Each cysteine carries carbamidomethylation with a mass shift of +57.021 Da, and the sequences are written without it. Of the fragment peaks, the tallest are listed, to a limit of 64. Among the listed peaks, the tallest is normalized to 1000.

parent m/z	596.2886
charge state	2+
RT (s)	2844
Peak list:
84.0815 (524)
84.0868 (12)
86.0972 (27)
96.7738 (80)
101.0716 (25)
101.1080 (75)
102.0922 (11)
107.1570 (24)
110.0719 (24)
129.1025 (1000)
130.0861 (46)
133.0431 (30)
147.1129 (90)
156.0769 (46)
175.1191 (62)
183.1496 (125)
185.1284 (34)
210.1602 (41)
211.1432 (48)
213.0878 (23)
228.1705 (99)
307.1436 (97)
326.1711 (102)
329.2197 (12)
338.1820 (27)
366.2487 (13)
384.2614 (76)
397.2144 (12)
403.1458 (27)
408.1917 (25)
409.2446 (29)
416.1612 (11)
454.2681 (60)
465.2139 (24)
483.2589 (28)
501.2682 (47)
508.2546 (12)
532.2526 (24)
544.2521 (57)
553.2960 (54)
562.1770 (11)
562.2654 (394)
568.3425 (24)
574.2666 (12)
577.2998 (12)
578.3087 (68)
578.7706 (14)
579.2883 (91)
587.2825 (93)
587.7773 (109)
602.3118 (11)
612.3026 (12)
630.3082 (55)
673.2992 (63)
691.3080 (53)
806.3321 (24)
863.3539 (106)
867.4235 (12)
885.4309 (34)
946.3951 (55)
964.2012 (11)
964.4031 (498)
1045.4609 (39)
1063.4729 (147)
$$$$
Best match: KVTGDEPGTCK [confident]
Modified residues: only the fixed ones
Molecular formula: C48H82N14O19S
Monoisotopic mass: 1190.5601 Da
Error: +2.1 ppm
Explained intensity: 78%
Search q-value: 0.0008
Termini: one end was not made by the enzyme
Order taken from the database: none
Assigned peaks: {"84.0815": "Imm-K-NH3", "101.1080": "a1", "129.1025": "y1-H2O", "130.0861": "y1-NH3", "133.0431": "Imm-C(cam)", "147.1129": "y1", "210.1602": "b2-H2O", "211.1432": "b2-NH3", "228.1705": "b2", "307.1436": "y2", "329.2197": "b3", "403.1458": "int(TGDE)", "408.1917": "y3", "416.1612": "int(PGTC)", "465.2139": "y4", "483.2589": "b5-H2O", "501.2682": "b5", "544.2521": "y5-H2O", "562.2654": "y5", "587.2825": "prec-H2O^2", "587.7773": "prec-NH3^2", "602.3118": "a6", "612.3026": "b6-H2O", "630.3082": "b6", "673.2992": "y6-H2O", "691.3080": "y6", "806.3321": "y7", "863.3539": "y8", "867.4235": "b9-H2O", "885.4309": "b9", "946.3951": "y9-H2O", "964.4031": "y9", "1045.4609": "b10", "1063.4729": "y10"}

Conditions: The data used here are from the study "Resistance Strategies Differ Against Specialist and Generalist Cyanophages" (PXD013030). Conditions of this sample: organism: Synechococcus; treatment: cyanophage infection. Cleaved with trypsin. Recorded with HCD fragmentation (instrument: Q Exactive).